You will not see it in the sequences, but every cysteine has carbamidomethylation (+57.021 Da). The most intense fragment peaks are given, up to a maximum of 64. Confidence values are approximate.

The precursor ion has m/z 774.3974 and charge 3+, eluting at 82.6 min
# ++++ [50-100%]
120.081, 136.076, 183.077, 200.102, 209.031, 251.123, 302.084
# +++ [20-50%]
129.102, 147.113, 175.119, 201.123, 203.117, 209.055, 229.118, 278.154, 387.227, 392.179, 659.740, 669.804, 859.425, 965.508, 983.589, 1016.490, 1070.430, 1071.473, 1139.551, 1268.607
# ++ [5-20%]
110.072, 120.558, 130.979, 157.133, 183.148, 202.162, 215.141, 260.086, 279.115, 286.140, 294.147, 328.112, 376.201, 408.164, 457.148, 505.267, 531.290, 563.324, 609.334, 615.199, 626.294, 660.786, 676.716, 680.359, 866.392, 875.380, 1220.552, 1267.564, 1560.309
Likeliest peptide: DLYLVHDEHESPLPLTVTSR
Assignment confidence: 90%
Next best: none
Modifications: none
Calculated mass: 2320.1699 Da
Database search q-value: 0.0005
Order not fixed by the main ion series: D1-L2, H6-E10, P12-L13, P14-L15, T16-S19
Annotated peaks: 175.119 (y1), 563.324 (y5), 387.227 (y7(2+)), 983.589 (y9), 859.425 (y15(2+)), 965.508 (y17(2+)), 229.118 (b2), 392.179 (b3), 505.267 (b4), 626.294 (b10(2+)), 669.804 (b11(2+)), 660.786 (b11-H2O(2+)), 201.123 (a2), 110.072 (imm. H), 136.076 (imm. Y)

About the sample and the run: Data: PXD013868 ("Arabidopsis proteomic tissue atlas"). Source species: Arabidopsis thaliana. Protease used: trypsin. Data were collected with HCD fragmentation on Q Exactive HF.